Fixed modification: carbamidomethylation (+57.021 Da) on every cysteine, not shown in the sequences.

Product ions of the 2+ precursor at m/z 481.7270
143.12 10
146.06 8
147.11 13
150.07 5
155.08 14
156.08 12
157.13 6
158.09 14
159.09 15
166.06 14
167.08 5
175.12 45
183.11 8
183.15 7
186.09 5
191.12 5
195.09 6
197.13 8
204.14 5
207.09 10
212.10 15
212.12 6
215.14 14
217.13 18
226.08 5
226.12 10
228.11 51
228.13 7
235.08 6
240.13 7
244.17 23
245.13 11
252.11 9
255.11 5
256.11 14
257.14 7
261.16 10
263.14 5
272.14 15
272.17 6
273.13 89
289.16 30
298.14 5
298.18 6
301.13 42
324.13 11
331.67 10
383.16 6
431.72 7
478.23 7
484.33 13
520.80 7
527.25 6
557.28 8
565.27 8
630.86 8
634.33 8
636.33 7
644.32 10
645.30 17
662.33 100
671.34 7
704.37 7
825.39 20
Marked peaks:
y(1)-NH3	158.09
y(1)	175.12
internal PF-CO	217.13
internal PF	245.13
y(2)-NH3	272.14
a(2)	273.13
y(2)	289.16
b(2)	301.13
y(5)(2+)	331.67
y(4)	565.27
y(5)-H2O	644.32
y(5)-NH3	645.30
y(5)	662.33
y(6)	825.39
Sequence: HYPFENR
ID confidence: near certain, 99%
Modified residues: none; Formula: C44H59N13O12; Calculated monoisotopic mass: 961.4406 Da; Mass error: -1.2 ppm; Matched intensity: 48%; Bonds covered: 5 of 6; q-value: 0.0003; Protein match: Isoleucine--tRNA ligase, cytoplasmic (MMYC01_202023, A0A175WCW8); Precursor neutral mass: 961.439 Da

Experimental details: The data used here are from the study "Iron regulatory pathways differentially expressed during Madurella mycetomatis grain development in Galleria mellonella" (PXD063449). The analysed material came from Madurella mycetomatis. Experimental condition: strain: MM55; material: mycelia; treatment: iron limitation; time: 7 days; medium: iron-deplete yeast nitrogen base with glucose and glutamine, pH 6.5; extract: SDS lysate, FASP tryptic digest. Peptides were generated by digestion with trypsin. Instrument used: Q Exactive. Fragmentation used: HCD.